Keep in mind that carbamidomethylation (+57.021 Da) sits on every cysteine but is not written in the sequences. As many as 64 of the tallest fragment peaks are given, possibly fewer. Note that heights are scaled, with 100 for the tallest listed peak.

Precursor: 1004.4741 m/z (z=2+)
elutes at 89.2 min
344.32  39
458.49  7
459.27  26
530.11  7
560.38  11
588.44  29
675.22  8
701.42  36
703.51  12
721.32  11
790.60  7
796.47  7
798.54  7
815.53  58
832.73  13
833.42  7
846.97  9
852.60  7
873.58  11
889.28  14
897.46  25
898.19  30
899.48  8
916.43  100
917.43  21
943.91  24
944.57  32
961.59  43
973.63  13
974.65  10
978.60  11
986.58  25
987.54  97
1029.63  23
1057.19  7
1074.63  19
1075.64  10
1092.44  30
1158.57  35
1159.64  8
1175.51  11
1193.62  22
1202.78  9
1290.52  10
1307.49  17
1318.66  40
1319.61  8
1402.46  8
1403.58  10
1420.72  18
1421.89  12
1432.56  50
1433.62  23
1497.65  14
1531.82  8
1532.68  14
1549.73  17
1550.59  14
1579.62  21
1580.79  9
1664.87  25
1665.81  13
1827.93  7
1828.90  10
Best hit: SLDLFNCEITNLEDYR(+6)
Confidence: 0.99
Elemental formula: C80[13C]6H132N22O31S
Monoisotopic mass: 2006.9351 Da
Protein match: Acidic leucine-rich nuclear phosphoprotein 32 family member E (Anp32e, P97822)
Location: 117-132
Observed mass: 2006.934 Da
Residues whose order the peaks leave open: S1-D3
Peaks accounted for:
344.32  39 (y2)
458.49  7 (unknown)
459.27  26 (y3)
530.11  7 (unknown)
560.38  11 (unknown)
588.44  29 (y4)
675.22  8 (unknown)
701.42  36 (y5)
703.51  12 (unknown)
721.32  11 (unknown)
790.60  7 (y12^2)
796.47  7 (unknown)
798.54  7 (y6-NH3)
815.53  58 (y6)
832.73  13 (unknown)
833.42  7 (b7-NH3)
846.97  9 (y13^2)
852.60  7 (unknown)
873.58  11 (unknown)
889.28  14 (unknown)
897.46  25 (unknown)
898.19  30 (unknown)
899.48  8 (y7-NH3)
916.43  100 (y7)
917.43  21 (y7+i)
943.91  24 (unknown)
944.57  32 (unknown)
961.59  43 (unknown)
973.63  13 (unknown)
974.65  10 (unknown)
978.60  11 (unknown)
986.58  25 (unknown)
987.54  97 (unknown)
1029.63  23 (y8)
1057.19  7 (unknown)
1074.63  19 (b9-H2O)
1075.64  10 (b9-H2O+i)
1092.44  30 (b9)
1158.57  35 (y9)
1159.64  8 (y9+i)
1175.51  11 (b10-H2O)
1193.62  22 (b10)
1202.78  9 (unknown)
1290.52  10 (b11-NH3)
1307.49  17 (b11)
1318.66  40 (y10)
1319.61  8 (y10+i)
1402.46  8 (unknown)
1403.58  10 (b12-NH3)
1420.72  18 (b12)
1421.89  12 (b12+i)
1432.56  50 (y11)
1433.62  23 (y11+i)
1497.65  14 (unknown)
1531.82  8 (b13-H2O)
1532.68  14 (b13-NH3)
1549.73  17 (b13)
1550.59  14 (b13+i)
1579.62  21 (y12)
1580.79  9 (y12+i)
1664.87  25 (b14)
1665.81  13 (b14+i)
1827.93  7 (b15)
1828.90  10 (b15+i)

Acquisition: Species: Mus musculus. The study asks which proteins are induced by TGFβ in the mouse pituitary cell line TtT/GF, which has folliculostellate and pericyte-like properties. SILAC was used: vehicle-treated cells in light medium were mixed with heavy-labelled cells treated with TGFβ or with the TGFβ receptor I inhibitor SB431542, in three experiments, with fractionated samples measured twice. Proteolysis was carried out with trypsin. Analysis was carried out on LTQ Orbitrap. Fragments were measured at unit resolution, so match them within 0.5 m/z.